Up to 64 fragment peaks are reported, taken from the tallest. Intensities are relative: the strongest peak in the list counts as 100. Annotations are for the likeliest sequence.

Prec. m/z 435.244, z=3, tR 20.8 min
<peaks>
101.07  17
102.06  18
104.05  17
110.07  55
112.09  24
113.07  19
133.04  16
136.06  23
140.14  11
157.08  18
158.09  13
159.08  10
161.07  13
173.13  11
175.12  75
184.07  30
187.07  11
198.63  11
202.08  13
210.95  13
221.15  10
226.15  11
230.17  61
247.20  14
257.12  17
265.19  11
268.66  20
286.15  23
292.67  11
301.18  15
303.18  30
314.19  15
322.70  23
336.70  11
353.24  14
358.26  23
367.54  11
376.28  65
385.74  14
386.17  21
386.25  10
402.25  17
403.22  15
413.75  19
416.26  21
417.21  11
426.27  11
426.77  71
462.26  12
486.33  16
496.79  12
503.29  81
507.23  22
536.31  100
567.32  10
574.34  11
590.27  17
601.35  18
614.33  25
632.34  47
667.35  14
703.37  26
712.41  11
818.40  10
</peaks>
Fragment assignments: 101.07: Imm-Q | 102.06: Imm-E | 112.09: Imm-R-NH3 | 158.09: y1-NH3 | 175.12: y1 | 230.17: whole tag | 286.15: y2-NH3 | 292.67: b3-NH3 2+ | 301.18: b3 2+ | 303.18: y2 | 336.70: b4 2+ | 416.26: y3 | 486.33: b2 | 503.29: y4 | 601.35: b3 | 614.33: y5-H2O | 632.34: y5 | 703.37: y6 | 818.40: y7
Shortlist: {"K(tmt)QDAESLQR": "moderate", "(tmt)-KQDAESLQR": "very low"}
The fragments leave the site open.
Protein match: Farnesyl pyrophosphate synthase (Fdps, Q920E5)
Residues: 76-84

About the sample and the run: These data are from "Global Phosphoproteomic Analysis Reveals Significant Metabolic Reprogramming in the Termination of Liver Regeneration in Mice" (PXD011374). The sample derives from Mus musculus. The study maps protein phosphorylation in mouse liver at day 5 after partial hepatectomy, the termination phase of liver regeneration. It compares this with control liver. Samples were TMT-labelled and pooled, fractionated by high-pH reverse-phase chromatography, and phosphopeptides were enriched before LC-MS/MS. Sample conditions: material: liver; extract: phosphopeptides (IMAC enrichment). Digestion of the proteins employed trypsin. Fragmentation by HCD; spectra measured on Q Exactive Plus.